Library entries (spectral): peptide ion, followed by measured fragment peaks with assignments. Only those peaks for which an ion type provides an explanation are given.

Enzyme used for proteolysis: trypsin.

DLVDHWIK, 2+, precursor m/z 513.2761
110.071   0.104 immonium H
147.113   0.227 y1
159.092   0.201 immonium W
201.123   1.000 a2
229.119   0.237 b2
253.095   0.097 internal-DH
260.196   0.076 y2
296.152   0.026 internal-HW-CO
324.145   0.067 internal-HW
352.162   0.134 internal-VDH
437.229   0.031 internal-HWI
439.173   0.173 internal-DHW
446.277   0.127 y3
538.241   0.181 internal-VDHW
580.273   0.093 b5
583.335   0.186 y4
680.353   0.039 y5-H2O
698.362   0.312 y5
738.358   0.070 a6
766.351   0.112 b6
779.419   0.044 y6-H2O
797.431   0.415 y6
879.441   0.039 b7
910.517   0.053 y7
Match confidence: 0.99

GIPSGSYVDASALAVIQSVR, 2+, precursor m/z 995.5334
136.076   0.064 immonium Y
143.118   0.087 a2
175.119   0.062 y1
329.146   0.136 internal-PSGS
361.217   0.062 y3
489.274   0.133 y4
492.210   0.162 internal-PSGSY
591.278   0.186 internal-PSGSYV
602.362   0.207 y5
662.310   0.037 b7
701.429   0.171 y6
761.385   0.040 b8
772.469   0.296 y7
885.559   0.263 y8
956.590   0.269 y9
1043.622   0.472 y10
1114.658   0.451 y11
1211.674   0.032 y12-H2O
1229.685   1.000 y12
1328.754   0.541 y13
1491.818   0.261 y14
1578.854   0.100 y15
1635.866   0.117 y16
1722.894   0.081 y17
1801.943   0.171 y18-H2O
1819.954   0.771 y18
Match confidence: 0.99